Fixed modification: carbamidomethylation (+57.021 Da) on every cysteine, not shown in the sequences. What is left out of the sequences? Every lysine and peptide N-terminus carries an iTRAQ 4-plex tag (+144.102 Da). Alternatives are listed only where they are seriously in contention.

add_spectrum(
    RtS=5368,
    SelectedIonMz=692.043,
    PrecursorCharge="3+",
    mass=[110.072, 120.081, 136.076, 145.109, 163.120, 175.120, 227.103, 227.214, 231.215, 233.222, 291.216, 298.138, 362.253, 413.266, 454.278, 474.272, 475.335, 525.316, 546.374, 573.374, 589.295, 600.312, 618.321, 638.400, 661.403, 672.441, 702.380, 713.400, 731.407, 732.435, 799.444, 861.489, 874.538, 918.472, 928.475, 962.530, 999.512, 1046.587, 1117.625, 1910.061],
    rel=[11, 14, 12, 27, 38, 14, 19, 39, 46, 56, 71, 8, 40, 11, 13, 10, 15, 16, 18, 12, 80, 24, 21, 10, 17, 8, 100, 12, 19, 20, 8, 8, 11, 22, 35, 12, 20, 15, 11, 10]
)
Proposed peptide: SELDLPEALTEADALAK
Conf.: 0.99
Other possibilities: n/a
Modified residues: only the fixed ones
Chemical formula: C85[13C]6H152N20[15N]2O32
Bonds covered: 13 of 16
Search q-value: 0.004
Protein's organism: Neisseria gonorrhoeae
Neutral mass: 2073.107 Da
Order not fixed by the main ion series: S1-L3, P6-E7
Assignments:
b5 702.38
b4 589.30
y1 291.22
y2 362.25
b7 928.48
whole tag 145.11
y6 732.44
b8 999.51
internal PE 227.10
y4 546.37
y5 661.40
y3 475.34
y8 962.53
b3 474.27
y7 861.49
internal PEA 298.14

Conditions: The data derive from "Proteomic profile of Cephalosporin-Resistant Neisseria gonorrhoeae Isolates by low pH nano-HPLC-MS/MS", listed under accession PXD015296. Organism: Neisseria gonorrhoeae. The sample: material: cells; medium: GC agar; time: 20 h growth; extract: whole-cell lysate, tryptic peptides; itraq channels: reference strain ATCC 49226 (114) and three cephalosporin-resistant clinical isolates (115, 116, 117). The digesting enzyme was trypsin. The peptides were measured on Q Exactive.